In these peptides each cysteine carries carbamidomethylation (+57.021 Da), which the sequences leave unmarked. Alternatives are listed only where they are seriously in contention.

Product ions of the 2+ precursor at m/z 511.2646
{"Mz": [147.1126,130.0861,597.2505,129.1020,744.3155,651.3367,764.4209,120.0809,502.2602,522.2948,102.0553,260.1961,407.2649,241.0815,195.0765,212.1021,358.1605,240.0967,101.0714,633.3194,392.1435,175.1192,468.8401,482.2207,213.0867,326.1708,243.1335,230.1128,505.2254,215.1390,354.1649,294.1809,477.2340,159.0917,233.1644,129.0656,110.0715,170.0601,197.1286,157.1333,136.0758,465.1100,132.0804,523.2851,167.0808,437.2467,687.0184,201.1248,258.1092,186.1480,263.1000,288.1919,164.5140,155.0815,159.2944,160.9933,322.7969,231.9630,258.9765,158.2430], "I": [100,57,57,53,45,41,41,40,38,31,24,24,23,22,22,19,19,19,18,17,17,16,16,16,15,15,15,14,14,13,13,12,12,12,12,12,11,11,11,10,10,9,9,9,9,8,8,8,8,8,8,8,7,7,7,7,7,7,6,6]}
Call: QELEDFIK
Probability: 99%
Elemental formula: C46H72N10O16; Mass error: +1.8 ppm; Explained intensity: 69%; From protein: Rab GTPase-binding effector protein 1 (RABEP1, Q15276); Location: 579-586; Precursor neutral mass: 1020.515 Da; Order taken from the database: Q1-E2
Assignments: y(1) = 147.1126; y(2) = 260.1961; y(3) = 407.2649; y(4) = 522.2948; y(5) = 651.3367; y(5)(2+) = 326.1708; y(6) = 764.4209; b(2) = 258.1092; y(1)-H2O = 129.1020; y(1)-NH3 = 130.0861; y(5)-H2O = 633.3194; b(2)-H2O = 240.0967; b(2)-NH3 = 241.0815; b(3)-NH3 = 354.1649; b(4)-H2O = 482.2207; b(5)-H2O = 597.2505; b(6)-H2O = 744.3155; a(1) = 101.0714; a(2) = 230.1128; parent-H2O(2+) = 502.2602; internal-EL-CO = 215.1390; internal-EL = 243.1335; internal-LED = 358.1605; internal-EDF = 392.1435; immonium E = 102.0553; immonium F = 120.0809

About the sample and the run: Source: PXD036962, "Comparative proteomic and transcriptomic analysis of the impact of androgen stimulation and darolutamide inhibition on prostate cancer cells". Source organism: Homo sapiens. Recorded for this sample: strain: VCaP; material: prostate cancer cell line. Digestion protease: trypsin. MS/MS on Q Exactive Plus, fragmentation by HCD.